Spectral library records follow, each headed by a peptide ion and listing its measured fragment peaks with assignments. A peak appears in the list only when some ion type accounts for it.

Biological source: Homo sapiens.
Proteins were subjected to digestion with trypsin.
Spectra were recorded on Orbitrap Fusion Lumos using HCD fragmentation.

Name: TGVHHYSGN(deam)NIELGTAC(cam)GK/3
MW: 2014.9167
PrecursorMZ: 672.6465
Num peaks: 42
102.055 21 imm(E)
110.071 22 imm(H)
129.102 17 y1-H2O
131.082 5 a2
133.044 8 imm(C(cam))
136.076 19 imm(Y)
147.113 10 y1
159.076 11 b2
186.123 4 y2-H2O
200.139 4 NI-CO internal
204.135 18 y2
215.139 14 IE-CO internal
225.123 3 IE-H2O internal
228.134 3 NI internal
230.077 19 N(deam)N internal
243.136 18 IE internal
275.125 6 HH internal
287.098 4 GN(deam)N internal
344.675 4 y7-H2O²⁺
364.165 52 y3
395.203 10 b4
435.202 25 y4
477.706 14 b9²⁺
504.269 5 a5
526.217 14 b10-NH3²⁺
532.263 14 b5
534.730 62 b10²⁺
536.250 17 y5
575.258 4 y6-H2O
582.763 4 b11-NH3²⁺
591.268 10 b11²⁺
593.271 100 y6
655.791 13 b12²⁺
695.326 11 b6
706.354 74 y7
782.363 11 b7
817.384 18 y8-H2O
835.400 47 y8
839.373 6 b8
948.480 6 y9
954.409 4 b9
1068.446 42 b10
Conf.: 95%

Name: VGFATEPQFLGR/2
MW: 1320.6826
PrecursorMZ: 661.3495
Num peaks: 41
102.055 2 imm(E)
120.081 100 imm(F)
129.102 6 a2
155.082 2 AT-H2O internal
157.097 7 b2
173.092 3 AT internal
175.119 7 y1
177.102 6 GF-CO internal
191.118 5 FA-CO internal
203.102 2 TE-CO internal
205.098 9 GF internal
213.088 2 TE-H2O internal
219.113 6 FA internal
226.118 6 PQ internal
231.096 3 TE internal
232.140 9 y2
233.165 3 FL-CO internal
261.160 2 FL internal
276.135 7 QF internal
302.153 3 FAT-H2O internal
304.165 17 b3
320.162 2 FAT internal
345.225 3 y3
347.207 4 a4
359.210 4 y6²⁺
373.186 3 PQF internal
375.204 3 b4
458.239 3 b5-H2O
492.293 5 y4
500.764 2 y9-H2O²⁺
587.279 4 b6-H2O
620.355 3 y5
700.381 3 y6-NH3
717.404 75 y6
828.436 2 y7-H2O
846.446 15 y7
947.494 30 y8
1000.522 2 y9-H2O
1018.532 19 y9
1165.602 2 y10
1222.616 5 y11
Conf.: 99%

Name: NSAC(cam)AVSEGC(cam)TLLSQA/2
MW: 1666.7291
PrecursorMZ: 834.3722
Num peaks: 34
101.071 33 imm(Q)
133.043 17 imm(C(cam))
159.076 6 SA internal
174.087 7 a2
198.087 7 SQ-H2O internal
200.103 64 y2-H2O
201.087 51 y2-NH3
201.124 11 LS internal
202.082 37 b2
215.139 6 TL internal
216.098 100 SQ internal
218.114 44 y2
227.174 7 LL internal
232.075 17 AC(cam) internal
255.109 9 b3-H2O
256.092 9 b3-NH3
273.119 26 b3
287.136 6 y3-H2O
288.118 33 y3-NH3
303.112 12 AC(cam)A internal
305.146 42 y3
311.171 9 LSQ-H2O internal
329.182 6 LSQ internal
331.143 12 C(cam)AV internal
418.229 11 y4
433.150 8 b4
486.176 7 b5-H2O
487.157 13 b5-NH3
504.188 18 b5
575.258 6 a6
585.243 9 b6-H2O
603.254 34 b6
801.321 6 b8-H2O
1119.414 9 b11-H2O
Conf.: 99%